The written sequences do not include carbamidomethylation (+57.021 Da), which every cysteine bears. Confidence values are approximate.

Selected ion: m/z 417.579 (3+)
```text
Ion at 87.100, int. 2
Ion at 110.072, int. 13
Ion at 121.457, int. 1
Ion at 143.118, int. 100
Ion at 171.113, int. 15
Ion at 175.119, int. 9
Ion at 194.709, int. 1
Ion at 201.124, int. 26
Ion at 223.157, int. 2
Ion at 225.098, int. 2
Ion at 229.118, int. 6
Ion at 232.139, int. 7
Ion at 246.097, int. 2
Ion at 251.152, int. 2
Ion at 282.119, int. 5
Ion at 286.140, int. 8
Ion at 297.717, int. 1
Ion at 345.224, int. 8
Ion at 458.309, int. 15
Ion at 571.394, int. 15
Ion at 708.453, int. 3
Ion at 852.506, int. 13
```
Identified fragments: 175.119 y1 | 232.139 y2 | 345.224 y3 | 458.309 y4 | 571.394 y5 | 708.453 y6 | 852.506 y8 | 171.113 b2 | 286.140 b3 | 143.118 a2 | 201.124 internal ID-CO | 223.157 internal HL-CO | 225.098 internal SH | 229.118 internal ID | 251.152 internal HL | 282.119 internal GSH | 110.072 immonium H
Peptide: GIDLGSHLLLGR
Match probability: 99%
Formula: C55H95N17O16
Calculated monoisotopic mass: 1249.7143 Da
Explained intensity: 97%
Cleavages seen: 9 of 11
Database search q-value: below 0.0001
Observed mass: 1249.715 Da

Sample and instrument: In terms of species, the sample is from Microbacterium sp. Experimental condition: strain: HG3. Protein digestion was performed with trypsin. Analysis was carried out on Q Exactive HF.